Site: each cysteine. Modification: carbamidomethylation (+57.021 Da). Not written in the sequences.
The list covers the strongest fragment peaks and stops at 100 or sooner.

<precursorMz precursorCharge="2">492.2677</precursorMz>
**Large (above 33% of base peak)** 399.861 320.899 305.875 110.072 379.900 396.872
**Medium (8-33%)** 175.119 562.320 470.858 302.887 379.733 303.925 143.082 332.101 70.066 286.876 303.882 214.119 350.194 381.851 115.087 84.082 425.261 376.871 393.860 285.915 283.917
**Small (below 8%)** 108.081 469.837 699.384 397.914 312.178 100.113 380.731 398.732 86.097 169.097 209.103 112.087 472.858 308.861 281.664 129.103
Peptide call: AAAAHHLHR
Confidence: 99%
Not ruled out: none
Modified residues: none; Precursor mass error: -0.1 ppm; Intensity explained: 26%; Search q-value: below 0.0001; Species: Arabidopsis thaliana; Measured neutral mass: 982.521 Da
Peak annotations: y1 = 175.119 | y2 = 312.178 | y3 = 425.261 | y4 = 562.320 | y4^2+ = 281.664 | y5 = 699.384 | y5^2+ = 350.194 | b2 = 143.082 | b3 = 214.119 | a2 = 115.087 | Imm-L/I = 86.097 | Imm-H = 110.072 | Imm-R-NH3 = 112.087

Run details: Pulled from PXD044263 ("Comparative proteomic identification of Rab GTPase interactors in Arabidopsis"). The sample was obtained from Arabidopsis thaliana. Proteolysis: trypsin. Measured on Q Exactive.